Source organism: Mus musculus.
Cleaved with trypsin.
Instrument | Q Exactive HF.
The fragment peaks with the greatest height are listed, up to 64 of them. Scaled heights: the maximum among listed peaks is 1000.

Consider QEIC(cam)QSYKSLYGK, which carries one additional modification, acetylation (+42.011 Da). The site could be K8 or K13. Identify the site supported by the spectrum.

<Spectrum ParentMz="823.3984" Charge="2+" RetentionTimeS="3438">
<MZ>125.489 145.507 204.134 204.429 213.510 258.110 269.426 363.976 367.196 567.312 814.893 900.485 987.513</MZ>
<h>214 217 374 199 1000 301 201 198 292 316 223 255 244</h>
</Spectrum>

The ions y(2) at 204.134, y(3) at 367.196 and y(5) at 567.312 fit K8 and not K13. K8 carries the modification: QEIC(cam)QSYK(ac)SLYGK.

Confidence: 0.99
Fragment annotation: 204.134: y(2), 367.196: y(3), 567.312: y(5), 900.485: y(7), 987.513: y(8), 258.110: b(2), 814.893: prec-NH3^2+